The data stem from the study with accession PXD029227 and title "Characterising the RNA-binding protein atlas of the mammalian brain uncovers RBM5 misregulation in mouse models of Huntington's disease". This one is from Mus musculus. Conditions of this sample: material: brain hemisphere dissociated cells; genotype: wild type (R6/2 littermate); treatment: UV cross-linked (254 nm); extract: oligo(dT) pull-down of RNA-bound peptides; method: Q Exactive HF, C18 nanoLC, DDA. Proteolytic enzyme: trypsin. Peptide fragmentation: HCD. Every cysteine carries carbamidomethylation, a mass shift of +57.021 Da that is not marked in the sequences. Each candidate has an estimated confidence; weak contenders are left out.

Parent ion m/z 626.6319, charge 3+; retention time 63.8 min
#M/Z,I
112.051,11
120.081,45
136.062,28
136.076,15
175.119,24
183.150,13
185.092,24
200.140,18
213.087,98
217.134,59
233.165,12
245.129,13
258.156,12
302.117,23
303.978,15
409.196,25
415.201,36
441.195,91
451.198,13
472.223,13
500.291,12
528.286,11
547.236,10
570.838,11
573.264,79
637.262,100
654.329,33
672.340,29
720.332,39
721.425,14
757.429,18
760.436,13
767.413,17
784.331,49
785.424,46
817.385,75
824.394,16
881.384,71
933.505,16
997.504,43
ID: LPGM(+15.99)IGSLPDPFGEEM(+15.99)R (confidence 0.98)
Mods: oxidation on M4 and oxidation on M16 | Mass error: +2.1 ppm | Cleavages seen: 9 of 16 | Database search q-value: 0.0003 | Protein match: Acid ceramidase (Asah1, Q9WV54) | Taxon: Mus musculus | Order taken from the database: L1-M4, G6-S7, P9-D10, G13-E14, E15-M16
Identified fragments: 120.081 [imm F], 175.119 [y1], 183.150 [a2], 185.092 [int PD-CO], 213.087 [int PD], 217.134 [int PF-CO], 245.129 [int PF], 258.156 [y2-CH4SO], 302.117 [int PGM(+15.99)], 409.196 [y7-CH4SO++], 415.201 [b4], 441.195 [y7++], 451.198 [y3], 472.223 [int PGM(+15.99)IG], 500.291 [a5], 528.286 [b5], 547.236 [y9++], 573.264 [y5-CH4SO], 637.262 [y5], 654.329 [b7-H2O], 672.340 [b7], 720.332 [y6-CH4SO], 721.425 [b8-CH4SO], 757.429 [a8], 767.413 [b8-H2O], 784.331 [y6], 785.424 [b8], 817.385 [y7-CH4SO], 881.384 [y7], 933.505 [b10-CH4SO], 997.504 [b10]